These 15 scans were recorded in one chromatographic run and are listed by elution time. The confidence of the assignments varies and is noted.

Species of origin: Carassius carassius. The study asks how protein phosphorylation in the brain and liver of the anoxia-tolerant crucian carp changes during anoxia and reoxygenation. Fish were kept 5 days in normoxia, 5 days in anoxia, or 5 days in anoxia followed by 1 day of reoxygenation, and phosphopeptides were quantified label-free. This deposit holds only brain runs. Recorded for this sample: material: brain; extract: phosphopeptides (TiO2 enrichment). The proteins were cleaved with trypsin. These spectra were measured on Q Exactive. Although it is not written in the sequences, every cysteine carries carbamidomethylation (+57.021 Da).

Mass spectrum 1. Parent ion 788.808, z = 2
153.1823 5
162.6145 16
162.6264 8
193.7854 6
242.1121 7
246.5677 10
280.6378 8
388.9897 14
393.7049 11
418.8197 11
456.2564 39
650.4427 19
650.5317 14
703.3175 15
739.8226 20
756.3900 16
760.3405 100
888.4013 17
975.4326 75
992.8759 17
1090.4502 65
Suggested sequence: T(ph)ASFDSQGSCPSPR [possible]; TAS(ph)FDSQGSCPSPR [possible]
Neutral mass: 1575.601 Da
Fragment annotation, assuming the first:
* 760.3405 = y(7)
* 975.4326 = y(9)
* 1090.4502 = y(10)
* 456.2564 = y(4)
* 739.8226 = precursor-H3PO4++
* 888.4013 = y(8)
* 703.3175 = y(6)
* 242.1121 = b(3)-H3PO4

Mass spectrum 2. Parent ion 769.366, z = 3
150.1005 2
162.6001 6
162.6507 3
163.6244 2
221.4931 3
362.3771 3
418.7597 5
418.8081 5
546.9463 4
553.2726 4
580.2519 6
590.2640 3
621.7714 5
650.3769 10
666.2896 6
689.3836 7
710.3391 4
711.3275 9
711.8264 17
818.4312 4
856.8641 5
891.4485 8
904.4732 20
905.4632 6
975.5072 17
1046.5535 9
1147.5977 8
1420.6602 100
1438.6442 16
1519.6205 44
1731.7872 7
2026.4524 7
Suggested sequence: KRS(ph)PTQSMYTAASQAQIETK [possible]; KRSPTQSMY(ph)TAASQAQIETK [unlikely]; KRSPTQS(ph)MYTAASQAQIETK [unlikely]; KRSPT(ph)QSMYTAASQAQIETK [unlikely]
Protein: Dystonin (dst, A0A6P6L7N5)
Neutral mass: 2305.076 Da
Fragment annotation, assuming the first:
* 904.4732 = y(8)
* 975.5072 = y(9)
* 1046.5535 = y(10)
* 1147.5977 = y(11)
* 689.3836 = y(6)
* 666.2896 = b(11)++
* 580.2519 = b(9)++
* 621.7714 = b(10)-H2O++

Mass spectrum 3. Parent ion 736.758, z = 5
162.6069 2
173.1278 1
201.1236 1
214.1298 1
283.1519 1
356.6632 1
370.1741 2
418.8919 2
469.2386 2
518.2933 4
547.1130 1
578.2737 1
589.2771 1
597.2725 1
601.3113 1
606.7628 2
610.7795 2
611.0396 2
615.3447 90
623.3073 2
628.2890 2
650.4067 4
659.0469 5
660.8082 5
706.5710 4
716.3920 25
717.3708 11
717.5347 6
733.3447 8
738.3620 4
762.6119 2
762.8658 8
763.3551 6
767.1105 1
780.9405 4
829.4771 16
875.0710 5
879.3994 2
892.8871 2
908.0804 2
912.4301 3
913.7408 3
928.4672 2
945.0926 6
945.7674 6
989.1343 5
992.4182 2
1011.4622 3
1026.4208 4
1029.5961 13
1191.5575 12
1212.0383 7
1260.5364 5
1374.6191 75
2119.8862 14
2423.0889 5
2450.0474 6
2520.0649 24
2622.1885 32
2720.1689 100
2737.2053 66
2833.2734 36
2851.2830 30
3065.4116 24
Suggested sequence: RGS(ph)GVTVSSDDHQTSPGPHHPPHSLSLLTPGSQVK [unlikely]; RGSGVT(ph)VSSDDHQTSPGPHHPPHSLSLLTPGSQVK [unlikely]; RGSGVTVS(ph)SDDHQTSPGPHHPPHSLSLLTPGSQVK [unlikely]; RGSGVTVSSDDHQTS(ph)PGPHHPPHSLSLLTPGSQVK [unlikely]
Neutral mass: 3678.754 Da
Fragment annotation, assuming the first:
* 2720.1689 = b(26)-H2O
* 615.3447 = y(6)
* 2833.2734 = b(27)-H2O
* 2851.2830 = b(27)
* 716.3920 = y(7)
* 3065.4116 = b(29)
* 2520.0649 = b(24)-H2O
* 829.4771 = y(8)
* 2119.8862 = b(20)
* 1029.5961 = y(10)
* 733.3447 = precursor-NH3^5
* 1260.5364 = b(24)-H2O++
* 1026.4208 = b(10)
* 780.9405 = y(15)++
* 518.2933 = y(5)
* 1011.4622 = b(20)-H3PO4++
* 469.2386 = internal PGSQV
* 370.1741 = internal PGSQ
* 623.3073 = internal PGPHHP
* 283.1519 = b(3)-H3PO4
* 201.1236 = internal VT
* 173.1278 = internal VT-CO
* 214.1298 = b(2)

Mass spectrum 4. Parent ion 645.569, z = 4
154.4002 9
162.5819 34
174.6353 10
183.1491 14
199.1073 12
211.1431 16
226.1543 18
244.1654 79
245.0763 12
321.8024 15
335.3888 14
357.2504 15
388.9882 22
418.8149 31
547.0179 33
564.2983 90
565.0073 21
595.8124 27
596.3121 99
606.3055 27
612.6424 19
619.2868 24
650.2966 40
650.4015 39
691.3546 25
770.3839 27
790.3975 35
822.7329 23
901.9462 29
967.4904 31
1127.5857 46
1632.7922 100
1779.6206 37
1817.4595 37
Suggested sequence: IPTVHS(ph)DPLFQHPPHSSQHLPK [likely]; IPT(ph)VHSDPLFQHPPHSSQHLPK [unlikely]
Protein: USP6 N-terminal-like protein (LOC113106237, A0A6P6PQ93)
Neutral mass: 2578.247 Da
Fragment annotation, assuming the first:
* 564.2983 = y(10)++
* 244.1654 = y(2)
* 1127.5857 = y(10)
* 967.4904 = y(17)-H3PO4++
* 770.3839 = y(13)++
* 822.7329 = y(21)+++
* 226.1543 = y(2)-H2O
* 211.1431 = b(2)
* 357.2504 = y(3)
* 183.1491 = a(2)

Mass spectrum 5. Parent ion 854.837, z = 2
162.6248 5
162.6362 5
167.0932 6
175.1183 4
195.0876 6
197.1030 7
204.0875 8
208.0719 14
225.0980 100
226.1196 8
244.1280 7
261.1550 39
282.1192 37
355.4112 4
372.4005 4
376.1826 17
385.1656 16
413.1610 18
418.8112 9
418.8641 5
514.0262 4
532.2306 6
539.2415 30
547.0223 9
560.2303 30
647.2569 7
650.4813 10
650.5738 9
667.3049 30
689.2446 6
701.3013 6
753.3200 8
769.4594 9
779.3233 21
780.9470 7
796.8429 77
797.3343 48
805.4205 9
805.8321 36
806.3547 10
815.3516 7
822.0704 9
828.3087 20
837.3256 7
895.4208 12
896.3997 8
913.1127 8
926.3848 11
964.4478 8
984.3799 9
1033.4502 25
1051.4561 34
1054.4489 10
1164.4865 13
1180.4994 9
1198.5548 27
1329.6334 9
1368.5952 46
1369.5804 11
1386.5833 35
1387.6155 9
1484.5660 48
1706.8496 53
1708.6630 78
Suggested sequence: SHGMFSS(ph)VEGAYDNK [probable]; SHGMFS(ph)SVEGAYDNK [unlikely]
Modified residues: phosphorylation on S7
Chemical formula: C69H102N19O28PS
Theoretical neutral mass: 1707.6600 Da
Protein: Dihydropyrimidinase-related protein 1 (crmp1, A0A6P6JJL6)
Neutral mass: 1707.659 Da
Fragment annotation, assuming the first:
* 225.0980 = b(2)
* 1708.6630 = precursor
* 1484.5660 = y(13)
* 261.1550 = y(2)
* 282.1192 = b(3)
* 1386.5833 = y(13)-H3PO4
* 1051.4561 = y(10)-H3PO4
* 539.2415 = y(4)
* 560.2303 = b(5)
* 667.3049 = y(6)
* 1198.5548 = y(11)-H3PO4
* 779.3233 = y(7)-NH3
* 413.1610 = b(4)
* 376.1826 = y(3)
* 385.1656 = a(4)
* 895.4208 = y(8)
* 964.4478 = y(9)-H3PO4
* 197.1030 = a(2)
* 647.2569 = b(6)
* 815.3516 = b(8)-H3PO4
* 244.1280 = y(2)-NH3
* 532.2306 = a(5)
* 167.0932 = internal HG-CO
* 195.0876 = internal HG

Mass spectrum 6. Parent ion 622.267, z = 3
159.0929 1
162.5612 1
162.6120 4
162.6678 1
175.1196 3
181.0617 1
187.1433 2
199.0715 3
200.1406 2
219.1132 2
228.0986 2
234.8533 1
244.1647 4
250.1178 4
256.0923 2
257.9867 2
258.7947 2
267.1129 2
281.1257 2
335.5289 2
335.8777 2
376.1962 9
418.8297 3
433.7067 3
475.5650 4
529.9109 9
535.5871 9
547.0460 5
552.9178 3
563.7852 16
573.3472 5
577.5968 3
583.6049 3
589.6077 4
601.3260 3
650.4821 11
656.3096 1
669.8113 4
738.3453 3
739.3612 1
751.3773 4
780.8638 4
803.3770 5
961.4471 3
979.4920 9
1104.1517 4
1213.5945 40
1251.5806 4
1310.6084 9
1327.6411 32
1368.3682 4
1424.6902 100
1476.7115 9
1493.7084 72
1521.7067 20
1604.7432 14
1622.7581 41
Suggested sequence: GSES(ph)PNSFLDQEYRR [likely]; GS(ph)ESPNSFLDQEYRR [unlikely]
Neutral mass: 1863.779 Da
Fragment annotation, assuming the first:
* 1424.6902 = y(11)
* 1493.7084 = y(12)-H3PO4
* 1622.7581 = y(13)-H3PO4
* 1213.5945 = y(9)
* 1327.6411 = y(10)
* 563.7852 = y(8)++
* 979.4920 = y(7)
* 1310.6084 = y(10)-NH3
* 376.1962 = y(5)++
* 589.6077 = precursor-H3PO4+++
* 751.3773 = y(5)
* 433.7067 = y(6)++
* 175.1196 = y(1)
* 256.0923 = b(3)-H2O

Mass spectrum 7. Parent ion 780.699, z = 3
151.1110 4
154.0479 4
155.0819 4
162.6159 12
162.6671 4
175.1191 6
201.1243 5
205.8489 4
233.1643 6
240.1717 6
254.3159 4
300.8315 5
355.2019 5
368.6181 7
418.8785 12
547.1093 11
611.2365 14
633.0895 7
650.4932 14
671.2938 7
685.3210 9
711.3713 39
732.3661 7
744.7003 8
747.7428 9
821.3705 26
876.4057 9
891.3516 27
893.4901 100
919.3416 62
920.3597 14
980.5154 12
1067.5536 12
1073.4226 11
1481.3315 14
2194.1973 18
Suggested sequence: (pyro)-QGGRCS(ph)PIPGLSSSPSGSPLHAK [probable]
Modified residues: cyclisation to pyroglutamate on the N-terminus and phosphorylation on S6
Chemical formula: C95H155N30O35PS
Theoretical neutral mass: 2339.0729 Da
Neutral mass: 2339.075 Da
Fragment annotation:
* 893.4901 = y(9)
* 919.3416 = b(8)
* 711.3713 = y(15)++
* 891.3516 = a(8)
* 821.3705 = b(8)-H3PO4
* 611.2365 = b(6)-H3PO4
* 980.5154 = y(10)
* 1067.5536 = y(11)
* 1073.4226 = b(10)
* 355.2019 = y(3)
* 201.1243 = y(2)-NH3
* 155.0819 = internal PG

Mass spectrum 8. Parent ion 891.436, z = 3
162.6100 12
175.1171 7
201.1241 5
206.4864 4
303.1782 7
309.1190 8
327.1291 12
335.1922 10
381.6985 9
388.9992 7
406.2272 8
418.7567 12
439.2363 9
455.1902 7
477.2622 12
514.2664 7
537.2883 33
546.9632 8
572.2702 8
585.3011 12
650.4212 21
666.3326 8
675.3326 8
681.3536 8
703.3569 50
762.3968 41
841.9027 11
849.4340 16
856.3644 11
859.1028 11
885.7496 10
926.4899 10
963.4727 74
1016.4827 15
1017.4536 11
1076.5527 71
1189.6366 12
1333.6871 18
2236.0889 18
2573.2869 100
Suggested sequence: RNSVGS(ph)LDSTIEGSIINSPQPHQR [possible]; RNS(ph)VGSLDSTIEGSIINSPQPHQR [unlikely]; RNSVGSLDS(ph)TIEGSIINSPQPHQR [unlikely]
Protein: LOW QUALITY PROTEIN: IQ motif and SEC7 domain-containing protein 1-like (LOC113073432, A0A6P6MZK8)
Neutral mass: 2671.286 Da
Fragment annotation, assuming the first:
* 963.4727 = y(8)
* 1076.5527 = y(9)
* 762.3968 = y(6)
* 537.2883 = y(4)
* 1333.6871 = y(12)
* 849.4340 = y(7)
* 1189.6366 = y(10)
* 885.7496 = precursor-NH3+++
* 381.6985 = y(6)++
* 439.2363 = b(4)-H2O
* 455.1902 = b(8)++
* 175.1171 = y(1)
* 514.2664 = b(5)
* 303.1782 = y(2)
* 201.1241 = internal SI

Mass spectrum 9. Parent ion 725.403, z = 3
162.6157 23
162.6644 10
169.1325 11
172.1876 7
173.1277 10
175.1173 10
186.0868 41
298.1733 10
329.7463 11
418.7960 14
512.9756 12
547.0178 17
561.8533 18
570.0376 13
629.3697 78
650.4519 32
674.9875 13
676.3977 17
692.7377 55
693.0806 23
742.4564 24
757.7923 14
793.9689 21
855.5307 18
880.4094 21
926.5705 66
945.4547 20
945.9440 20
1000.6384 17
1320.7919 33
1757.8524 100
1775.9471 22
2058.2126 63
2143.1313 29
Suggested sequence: LKS(ph)GSTSLPTPVALITKPQR [possible]; LKSGS(ph)TSLPTPVALITKPQR [unlikely]; LKSGSTS(ph)LPTPVALITKPQR [unlikely]; LKSGST(ph)SLPTPVALITKPQR [unlikely]
Protein: Arf-GAP with GTPase, ANK repeat and PH domain-containing protein 1-like isoform X1 (LOC113065684, A0A6P6MAI7)
Neutral mass: 2173.187 Da
Fragment annotation, assuming the first:
* 629.3697 = y(5)
* 926.5705 = y(8)
* 692.7377 = precursor-H3PO4+++
* 1320.7919 = y(12)
* 742.4564 = y(6)
* 561.8533 = y(10)++
* 855.5307 = y(7)
* 298.1733 = internal SLP
* 175.1173 = y(1)

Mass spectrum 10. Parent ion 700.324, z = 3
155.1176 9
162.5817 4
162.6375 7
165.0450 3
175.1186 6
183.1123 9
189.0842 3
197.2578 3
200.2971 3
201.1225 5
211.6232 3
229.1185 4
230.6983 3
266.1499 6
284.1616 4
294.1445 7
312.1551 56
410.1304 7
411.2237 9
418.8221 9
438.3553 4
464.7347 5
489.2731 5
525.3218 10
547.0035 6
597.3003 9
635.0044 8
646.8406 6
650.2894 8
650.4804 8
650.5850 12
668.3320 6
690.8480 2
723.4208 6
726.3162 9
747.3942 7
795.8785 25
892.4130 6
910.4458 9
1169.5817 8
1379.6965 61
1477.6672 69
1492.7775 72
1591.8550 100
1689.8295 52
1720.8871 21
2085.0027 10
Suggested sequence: S(ph)LEVLSVTDQGS(ph)PTPPRR [probable]; S(ph)LEVLSVT(ph)DQGSPTPPRR [unlikely]
Modified residues: phosphorylation on S1 and phosphorylation on S12
Chemical formula: C82H141N25O35P2
Theoretical neutral mass: 2097.9497 Da
Protein: Serine/threonine-protein kinase BRSK1 isoform X1 (brsk1b, A0A6P6JR59)
Neutral mass: 2097.950 Da
Fragment annotation, assuming the first:
* 1591.8550 = y(15)-H3PO4
* 1492.7775 = y(14)-H3PO4
* 1477.6672 = y(13)
* 1379.6965 = y(13)-H3PO4
* 312.1551 = b(3)-H3PO4
* 1689.8295 = y(15)
* 795.8785 = y(14)++
* 1720.8871 = y(16)-H3PO4
* 525.3218 = y(4)
* 597.3003 = y(11)-H3PO4++
* 411.2237 = b(4)-H3PO4
* 183.1123 = b(2)-H3PO4
* 410.1304 = b(3)
* 723.4208 = y(6)
* 646.8406 = y(12)-H3PO4++
* 175.1186 = y(1)
* 201.1225 = internal LS
* 229.1185 = internal EV

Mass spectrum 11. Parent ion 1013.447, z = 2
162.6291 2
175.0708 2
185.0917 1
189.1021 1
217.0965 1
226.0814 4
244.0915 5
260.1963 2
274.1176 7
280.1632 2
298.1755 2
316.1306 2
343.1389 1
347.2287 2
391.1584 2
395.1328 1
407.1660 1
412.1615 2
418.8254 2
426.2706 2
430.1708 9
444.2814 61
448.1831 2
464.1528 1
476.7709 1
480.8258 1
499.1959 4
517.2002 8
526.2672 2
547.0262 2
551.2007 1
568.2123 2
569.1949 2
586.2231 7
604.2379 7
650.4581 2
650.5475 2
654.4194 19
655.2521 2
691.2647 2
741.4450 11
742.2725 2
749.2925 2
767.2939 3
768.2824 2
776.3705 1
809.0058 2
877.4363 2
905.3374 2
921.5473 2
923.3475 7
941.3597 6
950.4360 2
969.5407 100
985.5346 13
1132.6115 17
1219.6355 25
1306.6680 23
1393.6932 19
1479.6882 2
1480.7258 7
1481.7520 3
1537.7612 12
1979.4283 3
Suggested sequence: SSS(ph)FGSSSSYPMSPIPSIK [probable]
Modified residues: phosphorylation on S3
Chemical formula: C85H133N20O33PS
Theoretical neutral mass: 2024.8802 Da
Protein: Plectin (LOC113057418, A0A6P6L7T8)
Neutral mass: 2024.879 Da
Fragment annotation:
* 969.5407 = y(9)
* 444.2814 = y(4)
* 1219.6355 = y(11)
* 1306.6680 = y(12)
* 1393.6932 = y(13)
* 654.4194 = y(6)
* 1132.6115 = y(10)
* 1537.7612 = y(15)
* 741.4450 = y(7)
* 1480.7258 = y(14)
* 244.0915 = b(3)-H3PO4
* 448.1831 = b(5)-H3PO4
* 280.1632 = internal SPI-H2O
* 347.2287 = y(3)
* 877.4363 = y(17)-H3PO4++
* 526.2672 = internal PMSPI
* 260.1963 = y(2)
* 298.1755 = internal SPI
* 426.2706 = y(4)-H2O
* 316.1306 = internal PMS
* 391.1584 = b(4)-H3PO4
* 175.0708 = b(2)
* 185.0917 = internal SP

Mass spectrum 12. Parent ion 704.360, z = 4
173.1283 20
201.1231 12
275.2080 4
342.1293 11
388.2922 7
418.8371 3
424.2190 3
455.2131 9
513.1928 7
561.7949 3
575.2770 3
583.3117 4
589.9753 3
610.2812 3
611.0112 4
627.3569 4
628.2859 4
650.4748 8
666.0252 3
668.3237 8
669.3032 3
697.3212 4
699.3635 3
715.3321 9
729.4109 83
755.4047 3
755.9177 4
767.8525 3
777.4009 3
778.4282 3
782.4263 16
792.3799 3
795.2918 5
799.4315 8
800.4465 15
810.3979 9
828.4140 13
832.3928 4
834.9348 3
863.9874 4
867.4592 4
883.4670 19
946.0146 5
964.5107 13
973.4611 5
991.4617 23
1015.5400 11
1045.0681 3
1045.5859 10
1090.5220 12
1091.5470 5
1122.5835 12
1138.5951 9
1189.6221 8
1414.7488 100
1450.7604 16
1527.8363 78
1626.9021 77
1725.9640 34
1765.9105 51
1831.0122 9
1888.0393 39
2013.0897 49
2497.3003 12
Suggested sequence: SLS(ph)TAGESLYVVLGVDKNTAPEDIKK [possible]; SLST(ph)AGESLYVVLGVDKNTAPEDIKK [unlikely]
Protein: DnaJ homolog subfamily C member 5 (LOC113041173, A0A6P6J588)
Neutral mass: 2813.411 Da
Fragment annotation, assuming the first:
* 1414.7488 = y(13)
* 729.4109 = y(6)
* 1527.8363 = y(14)
* 1626.9021 = y(15)
* 1725.9640 = y(16)
* 991.4617 = b(10)-H3PO4
* 173.1283 = a(2)
* 800.4465 = y(7)
* 828.4140 = b(9)-H3PO4
* 201.1231 = b(2)
* 1015.5400 = y(9)
* 342.1293 = internal PED
* 715.3321 = b(8)-H3PO4
* 455.2131 = internal PEDI
* 388.2922 = y(3)
* 795.2918 = b(8)-H2O
* 628.2859 = b(7)-H3PO4
* 275.2080 = y(2)
* 1045.0681 = y(19)++
* 699.3635 = y(13)-NH3++

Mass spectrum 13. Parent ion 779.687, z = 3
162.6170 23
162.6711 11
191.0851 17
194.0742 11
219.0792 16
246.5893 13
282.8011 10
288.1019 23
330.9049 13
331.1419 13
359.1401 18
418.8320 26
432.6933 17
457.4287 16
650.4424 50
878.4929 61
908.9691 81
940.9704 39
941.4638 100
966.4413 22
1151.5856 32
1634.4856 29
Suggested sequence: SMS(ph)APGSLLM(ox)DSWPFRPSFK [likely]; S(ph)MSAPGSLLM(ox)DSWPFRPSFK [unlikely]
Neutral mass: 2336.039 Da
Fragment annotation, assuming the first:
* 908.9691 = y(16)-CH4SO++
* 878.4929 = y(7)
* 940.9704 = y(16)++
* 1151.5856 = y(9)
* 288.1019 = b(3)-H3PO4
* 359.1401 = b(4)-H3PO4
* 191.0851 = a(2)
* 219.0792 = b(2)

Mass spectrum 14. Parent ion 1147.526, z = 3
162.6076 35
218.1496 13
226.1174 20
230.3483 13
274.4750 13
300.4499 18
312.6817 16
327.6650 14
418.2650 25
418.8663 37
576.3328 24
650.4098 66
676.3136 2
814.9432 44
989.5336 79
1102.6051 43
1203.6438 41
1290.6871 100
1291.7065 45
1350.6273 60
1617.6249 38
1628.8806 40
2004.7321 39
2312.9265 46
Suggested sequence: RLSNVS(ph)SSGSINM(ox)TDS(ph)PQLSTLADQVSASLAK [unlikely]; RLSNVSS(ph)SGSINM(ox)TDS(ph)PQLSTLADQVSASLAK [unlikely]; RLSNVSSSGS(ph)INM(ox)TDS(ph)PQLSTLADQVSASLAK [unlikely]; RLSNVSSS(ph)GSINM(ox)TDS(ph)PQLSTLADQVSASLAK [unlikely]
Neutral mass: 3439.556 Da
Fragment annotation, assuming the first:
* 1290.6871 = y(13)
* 814.9432 = y(16)++
* 1102.6051 = y(11)
* 1203.6438 = y(12)
* 1628.8806 = y(16)
* 418.2650 = y(4)
* 576.3328 = y(6)
* 226.1174 = internal PQ
* 218.1496 = y(2)

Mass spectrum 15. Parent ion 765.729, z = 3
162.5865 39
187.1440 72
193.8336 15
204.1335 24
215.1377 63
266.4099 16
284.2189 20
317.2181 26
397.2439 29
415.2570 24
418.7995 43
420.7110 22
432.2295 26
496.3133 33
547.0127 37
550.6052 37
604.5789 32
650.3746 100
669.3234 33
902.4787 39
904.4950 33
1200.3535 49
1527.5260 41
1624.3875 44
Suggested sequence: TLVTVPVTSTNS(ph)LDELDLLGK [possible]; TLVTVPVTS(ph)TNSLDELDLLGK [unlikely]; TLVTVPVTST(ph)NSLDELDLLGK [unlikely]
Protein: ADP-ribosylation factor-binding protein GGA1 (gga1, A0A6P6KBY7)
Neutral mass: 2294.165 Da
Fragment annotation, assuming the first:
* 187.1440 = a(2)
* 215.1377 = b(2)
* 902.4787 = y(8)
* 496.3133 = b(5)-H2O
* 397.2439 = b(4)-H2O
* 317.2181 = y(3)
* 204.1335 = y(2)
* 415.2570 = b(4)